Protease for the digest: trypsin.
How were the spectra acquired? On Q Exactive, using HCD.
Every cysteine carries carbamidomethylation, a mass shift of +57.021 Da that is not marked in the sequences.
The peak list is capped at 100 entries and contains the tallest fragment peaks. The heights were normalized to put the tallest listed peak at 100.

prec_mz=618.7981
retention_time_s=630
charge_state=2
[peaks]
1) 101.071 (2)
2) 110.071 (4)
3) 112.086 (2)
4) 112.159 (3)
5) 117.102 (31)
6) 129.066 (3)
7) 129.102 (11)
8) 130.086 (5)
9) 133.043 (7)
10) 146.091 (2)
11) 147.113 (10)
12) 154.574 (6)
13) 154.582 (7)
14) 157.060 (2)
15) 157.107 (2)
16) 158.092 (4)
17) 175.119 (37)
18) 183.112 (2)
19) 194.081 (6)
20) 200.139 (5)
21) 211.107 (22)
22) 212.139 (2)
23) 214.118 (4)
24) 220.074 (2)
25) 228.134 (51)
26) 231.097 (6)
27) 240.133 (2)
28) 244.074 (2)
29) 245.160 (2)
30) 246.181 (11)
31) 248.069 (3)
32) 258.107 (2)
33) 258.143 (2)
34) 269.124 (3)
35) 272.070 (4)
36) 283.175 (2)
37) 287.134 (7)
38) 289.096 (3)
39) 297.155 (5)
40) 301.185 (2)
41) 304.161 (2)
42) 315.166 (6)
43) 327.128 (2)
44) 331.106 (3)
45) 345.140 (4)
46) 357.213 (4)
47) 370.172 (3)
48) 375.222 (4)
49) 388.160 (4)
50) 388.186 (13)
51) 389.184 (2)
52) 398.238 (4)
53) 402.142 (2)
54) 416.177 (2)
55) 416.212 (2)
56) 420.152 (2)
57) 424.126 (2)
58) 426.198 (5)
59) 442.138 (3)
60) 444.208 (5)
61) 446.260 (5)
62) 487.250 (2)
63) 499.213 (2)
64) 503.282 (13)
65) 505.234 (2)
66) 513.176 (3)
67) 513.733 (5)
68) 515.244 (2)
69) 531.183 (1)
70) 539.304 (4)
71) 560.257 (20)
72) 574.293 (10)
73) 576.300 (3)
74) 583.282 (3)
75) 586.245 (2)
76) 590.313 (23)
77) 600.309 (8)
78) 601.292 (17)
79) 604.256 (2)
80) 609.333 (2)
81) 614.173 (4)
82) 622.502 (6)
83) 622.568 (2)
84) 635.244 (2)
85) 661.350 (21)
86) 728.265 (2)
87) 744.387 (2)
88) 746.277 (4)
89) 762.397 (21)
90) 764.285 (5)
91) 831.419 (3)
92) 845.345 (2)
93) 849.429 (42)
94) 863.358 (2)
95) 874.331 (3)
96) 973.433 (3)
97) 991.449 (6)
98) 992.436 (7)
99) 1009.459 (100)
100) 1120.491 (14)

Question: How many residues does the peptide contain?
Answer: 12 amino acid residues.

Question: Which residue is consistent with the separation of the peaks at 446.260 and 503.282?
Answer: That is a gap of 57.022, so it matches glycine (G) (residue mass 57.021).

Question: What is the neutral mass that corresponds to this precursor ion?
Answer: 1235.582 Da, where the mass equals 2 times (m/z − 1.00728).

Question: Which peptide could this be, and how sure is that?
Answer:
1) VQCSTASGAEVK, 99%

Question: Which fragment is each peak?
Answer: y1 = 147.113; y2 = 246.181; y3 = 375.222; y4 = 446.260; y5 = 503.282; y6 = 590.313; y7 = 661.350; y8 = 762.397; y9 = 849.429; y10 = 1009.459; y10^2+ = 505.234; b2 = 228.134; b3 = 388.160; y1-H2O = 129.102; y1-NH3 = 130.086; y3-H2O = 357.213; y8-H2O = 744.387; y9-H2O = 831.419; y9-H2O^2+ = 416.212; y10-H2O = 991.449; y10-NH3 = 992.436; y11-NH3 = 1120.491; y11-H2O^2+ = 560.257; b2-NH3 = 211.107; b9-NH3 = 845.345; a2 = 200.139; internal GA = 129.066; internal CS-CO = 220.074; internal CS = 248.069; internal GAE = 258.107; internal ASGA = 287.134; internal QC = 289.096; internal SGAE = 345.140; internal CSTA = 420.152; imm. Q = 101.071; imm. C(cam) = 133.043

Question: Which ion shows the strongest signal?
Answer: At m/z 1009.459: y10, corresponding to the last 10 residues (CSTASGAEVK), charge 1+.

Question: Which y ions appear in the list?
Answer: y1, y2, y3, y4, y5, y6, y7, y8, y9 and y10.

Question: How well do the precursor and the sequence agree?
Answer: m/z (calc) = 618.7981; error = 0.0 ppm.

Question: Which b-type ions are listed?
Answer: b2 and b3.